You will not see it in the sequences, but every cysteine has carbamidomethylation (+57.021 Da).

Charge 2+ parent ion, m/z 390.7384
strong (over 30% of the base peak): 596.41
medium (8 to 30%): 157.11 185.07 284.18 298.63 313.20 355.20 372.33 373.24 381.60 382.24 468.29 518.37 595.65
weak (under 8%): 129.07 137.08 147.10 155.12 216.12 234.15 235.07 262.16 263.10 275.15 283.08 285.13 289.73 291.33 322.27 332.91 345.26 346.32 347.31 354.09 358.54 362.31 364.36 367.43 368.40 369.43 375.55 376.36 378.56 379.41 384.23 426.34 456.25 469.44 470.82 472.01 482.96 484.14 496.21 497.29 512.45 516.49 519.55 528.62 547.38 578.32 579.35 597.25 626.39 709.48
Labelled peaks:
- 155.12: y1 +K(+8)
- 284.18: y2 +E
- 355.20: y3 +A
- 468.29: y4 +L
- 596.41: y5 +Q
- 298.63: y5(2+)
- 709.48: y6 +L
- 185.07: b2 +AL
- 313.20: b3 +Q
- 426.34: b4 +L
- 497.29: b5 +A
- 626.39: b6 +E
- 137.08: y1-18
- 578.32: y5-18
- 579.35: y5-17
- 157.11: a2
- 381.60: precursor-18(2+)
- 469.44: y4 isotope
- 597.25: y5 isotope
ID: ALQLAEK(+8) - near certain
Modifications: a heavy SILAC label on K7 | Monoisotopic mass: 779.4633 Da | Error: -1.3 ppm | Share of listed intensity explained: 65% | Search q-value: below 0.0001 | Protein match: cysteine desulfurase (NWMN_1524, A0A0H3KD37) | Protein positions: 248-254 | Protein's organism: Staphylococcus aureus | Neutral mass: 779.462 Da | Residues the ladder does not order: none

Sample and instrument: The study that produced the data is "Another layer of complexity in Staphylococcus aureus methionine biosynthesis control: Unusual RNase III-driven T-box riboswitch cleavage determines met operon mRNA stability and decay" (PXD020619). The sample analysed here came from Staphylococcus aureus subsp. aureus str. Newman. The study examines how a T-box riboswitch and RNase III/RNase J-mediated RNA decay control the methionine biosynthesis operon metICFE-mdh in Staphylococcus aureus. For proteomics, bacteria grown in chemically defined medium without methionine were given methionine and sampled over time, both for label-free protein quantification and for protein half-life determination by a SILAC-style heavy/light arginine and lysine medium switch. The sample was digested using trypsin. Fragment ions were generated by CID. The fragment scans are low resolution (about ±0.5 m/z).